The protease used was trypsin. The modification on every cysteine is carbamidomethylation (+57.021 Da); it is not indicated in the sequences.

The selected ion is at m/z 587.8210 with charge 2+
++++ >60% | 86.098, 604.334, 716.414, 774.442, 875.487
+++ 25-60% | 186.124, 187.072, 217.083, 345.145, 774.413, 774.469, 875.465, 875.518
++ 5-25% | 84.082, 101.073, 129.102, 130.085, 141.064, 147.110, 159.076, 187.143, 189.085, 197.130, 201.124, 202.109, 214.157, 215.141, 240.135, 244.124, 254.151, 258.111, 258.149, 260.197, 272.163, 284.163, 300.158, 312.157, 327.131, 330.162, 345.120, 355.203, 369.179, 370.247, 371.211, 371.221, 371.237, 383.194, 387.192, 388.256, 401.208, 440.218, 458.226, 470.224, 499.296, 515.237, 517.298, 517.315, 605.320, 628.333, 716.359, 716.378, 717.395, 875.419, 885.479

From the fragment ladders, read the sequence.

For precursor m/z 587.8210 and charge 2+: neutral mass 1173.627 Da.

y series (read from the C-terminus; start 19.018, water plus a proton):
y1 147.110: +128.092 = K
y2 260.197: +113.087 = L/I
y3 388.256: +128.059 = Q
y4 517.298: +129.042 = E
y5 604.334: +87.036 = S
y7 774.442: +170.108 = a gap (could be A + V, or G + L/I, in either order)
y8 875.487: +101.045 = T
Remaining mass between the last y ion and MH+: 299.15 = a gap (could be L/I + W, in either order)

b series, read from the N-terminus, starting from a proton (1.007):
b? 187.072: +186.065 = a gap (could be W, or A + D, or E + G, in either order)
b? 300.158: +113.086 = L/I
b? 401.208: +101.050 = T
b? 458.226: +57.018 = G

b 458.226 plus y 604.334 differs from the neutral mass plus two protons by 113.08 = L/I

Result: [186.065]LTGLSEQLK, incomplete where a mass is shown. Mass does not tell L from I, so L stands for either.

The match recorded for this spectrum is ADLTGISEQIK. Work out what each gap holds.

186.065 = AD (calculated 186.064)
Peptide mass: 1173.624 Da (calculated).

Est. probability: 99%
Annotated peaks: 147.110 (y1) | 260.197 (y2) | 388.256 (y3) | 517.298 (y4) | 604.334 (y5) | 774.442 (y7) | 875.487 (y8) | 187.072 (b2) | 300.158 (b3) | 401.208 (b4) | 458.226 (b5) | 129.102 (y1-H2O) | 130.085 (y1-NH3) | 370.247 (y3-H2O) | 499.296 (y4-H2O) | 383.194 (b4-H2O) | 440.218 (b5-H2O) | 159.076 (a2) | 272.163 (a3) | 187.143 (int. LT-CO) | 189.085 (int. SE-CO) | 197.130 (int. LT-H2O) | 201.124 (int. IS) | 215.141 (int. LT) | 217.083 (int. SE) | 240.135 (int. GIS-H2O) | 258.111 (int. EQ) | 258.149 (int. GIS) | 312.157 (int. DLT-H2O) | 327.131 (int. SEQ-H2O) | 330.162 (int. DLT) | 345.145 (int. SEQ) | 387.192 (int. DLTG) | 84.082 (immonium K-NH3) | 86.098 (immonium L/I) | 101.073 (immonium Q)